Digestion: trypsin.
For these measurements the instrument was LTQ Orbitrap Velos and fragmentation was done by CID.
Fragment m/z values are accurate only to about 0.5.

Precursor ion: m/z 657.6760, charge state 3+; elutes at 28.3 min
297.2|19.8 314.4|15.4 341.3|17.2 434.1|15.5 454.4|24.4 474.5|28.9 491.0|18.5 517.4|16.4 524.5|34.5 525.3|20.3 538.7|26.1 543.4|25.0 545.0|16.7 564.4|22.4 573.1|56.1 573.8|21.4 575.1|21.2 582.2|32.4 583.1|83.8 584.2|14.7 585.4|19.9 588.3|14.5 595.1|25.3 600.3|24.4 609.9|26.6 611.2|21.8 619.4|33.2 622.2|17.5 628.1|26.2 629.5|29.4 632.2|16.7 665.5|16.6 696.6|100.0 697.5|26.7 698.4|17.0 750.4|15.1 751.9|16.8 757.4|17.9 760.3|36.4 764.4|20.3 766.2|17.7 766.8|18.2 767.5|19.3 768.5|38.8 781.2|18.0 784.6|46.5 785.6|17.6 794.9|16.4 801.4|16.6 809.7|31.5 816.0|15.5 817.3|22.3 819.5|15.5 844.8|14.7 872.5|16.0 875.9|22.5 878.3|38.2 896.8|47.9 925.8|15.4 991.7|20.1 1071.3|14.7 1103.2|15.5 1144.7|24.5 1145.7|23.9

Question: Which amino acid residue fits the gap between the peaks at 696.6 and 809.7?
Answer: The spacing of 113.1 matches leucine or isoleucine (L/I), whose residue mass is 113.1.

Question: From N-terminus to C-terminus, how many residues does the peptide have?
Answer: It has 17 residues.

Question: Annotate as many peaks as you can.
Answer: b3-NH3 at 297.2; b3 at 314.4; y3 at 341.3; y4 at 454.4; b8^2+ at 474.5; b9^2+ at 538.7; b10-H2O^2+ at 573.1; b10^2+ at 582.2; b11-H2O^2+ at 629.5; y6 at 696.6; y6 M+1 at 697.5; b7-NH3 at 767.5; b7 at 784.6; b7 M+1 at 785.6; y7 at 809.7; b14^2+ at 816.0; b15^2+ at 844.8; y8 at 896.8

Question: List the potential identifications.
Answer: QGQIDNQYQSLLELGEK[Label:13C(6)15N(2)]
Confidence: confident, 99%

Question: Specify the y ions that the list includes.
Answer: y3, y4, y6, y7 and y8.

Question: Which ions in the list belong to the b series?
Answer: b3, b7, b8, b9, b10, b14 and b15.